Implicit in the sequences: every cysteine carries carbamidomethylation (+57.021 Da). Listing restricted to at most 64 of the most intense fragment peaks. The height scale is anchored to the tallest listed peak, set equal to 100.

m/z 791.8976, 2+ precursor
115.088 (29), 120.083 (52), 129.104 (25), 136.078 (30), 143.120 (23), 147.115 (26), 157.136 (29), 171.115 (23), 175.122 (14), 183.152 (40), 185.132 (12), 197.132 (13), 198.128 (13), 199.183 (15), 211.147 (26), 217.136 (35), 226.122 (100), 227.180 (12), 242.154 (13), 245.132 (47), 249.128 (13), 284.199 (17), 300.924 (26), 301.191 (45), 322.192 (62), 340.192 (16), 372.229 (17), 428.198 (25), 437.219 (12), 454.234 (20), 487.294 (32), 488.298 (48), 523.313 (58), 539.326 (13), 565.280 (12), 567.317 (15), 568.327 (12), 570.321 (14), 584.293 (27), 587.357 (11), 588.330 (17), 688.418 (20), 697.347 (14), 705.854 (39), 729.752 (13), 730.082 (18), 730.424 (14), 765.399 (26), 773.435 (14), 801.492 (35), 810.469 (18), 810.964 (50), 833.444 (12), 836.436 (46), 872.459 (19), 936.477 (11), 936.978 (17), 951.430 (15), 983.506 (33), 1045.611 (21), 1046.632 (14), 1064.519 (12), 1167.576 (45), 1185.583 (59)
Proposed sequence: ATPQW[Oxidation]FASIQDFR
Estimated confidence: 90%
Modified residues: oxidation on W5
Error: +14.6 ppm
Intensity explained: 29%
Bond coverage: 9 of 12
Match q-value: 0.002
Protein's organism: Carnobacterium maltaromaticum
Measured neutral mass: 1581.781 Da
Matched peaks: 120.08 imm F; 175.12 y1; 242.15 a3; 322.19 y2; 428.20 int(PQW[Oxidation]); 437.22 y3; 565.28 y4; 584.29 y9-18^2+; 697.35 y11-17^2+; 705.85 y11^2+; 765.40 y6; 836.44 y7; 983.51 y8; 1167.58 y9-18; 1185.58 y9

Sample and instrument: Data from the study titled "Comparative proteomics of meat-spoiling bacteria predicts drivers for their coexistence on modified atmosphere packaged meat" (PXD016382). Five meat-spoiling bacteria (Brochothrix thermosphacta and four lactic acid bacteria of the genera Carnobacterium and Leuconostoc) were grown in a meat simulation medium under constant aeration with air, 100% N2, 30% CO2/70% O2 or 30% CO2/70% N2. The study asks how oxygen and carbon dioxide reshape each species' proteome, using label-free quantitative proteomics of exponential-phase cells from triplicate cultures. Recorded for this sample: material: bacterial cells; medium: meat simulation medium; time: exponential growth phase. Digestion enzyme: trypsin. The instrument was Q Exactive HF-X, and the fragmentation method was HCD.